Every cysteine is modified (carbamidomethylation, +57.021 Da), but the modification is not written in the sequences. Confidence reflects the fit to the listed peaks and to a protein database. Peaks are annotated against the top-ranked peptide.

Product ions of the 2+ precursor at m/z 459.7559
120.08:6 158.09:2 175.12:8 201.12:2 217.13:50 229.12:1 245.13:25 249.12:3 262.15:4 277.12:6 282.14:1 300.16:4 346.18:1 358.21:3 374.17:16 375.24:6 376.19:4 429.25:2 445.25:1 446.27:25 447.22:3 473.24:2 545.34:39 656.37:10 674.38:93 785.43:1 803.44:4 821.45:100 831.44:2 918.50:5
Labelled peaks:
821.45,y7
674.38,y6
217.13,a2
545.34,y5
446.27,y4
245.13,b2
374.17,b3
656.37,y6-H2O
175.12,y1
277.12,int FE
375.24,y3
120.08,imm F
918.50,p
300.16,int EVA
262.15,y2
803.44,y7-H2O
376.19,int FEV
358.21,y3-NH3
447.22,int FEVA
249.12,int FE-CO
429.25,y4-NH3
473.24,b4
201.12,int IS
158.09,y1-NH3
346.18,a3
282.14,int EVA-H2O
229.12,int EV
Leading candidate: PFEVAISR
P(correct): 0.99
Mods: none
Chemical formula: C42H67N11O12
Calculated mass: 917.4971 Da
Intensity explained: 99%
Backbone bonds with an ion: 7 of 7
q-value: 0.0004
Specificity: one end was not made by the enzyme
Residues the ladder does not order: none

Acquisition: The study's record names Spodoptera frugiperda and Trichoplusia ni. Conditions of this sample: strain: High Five; material: cells; extract: tryptic peptides, high pH reversed-phase prefractionated; method: MaxQuant Andromeda peak list, HCD FTMS. The sample was digested using trypsin. Peaks come from MaxQuant's processed lists, in which most multiply charged fragments are given as 1+.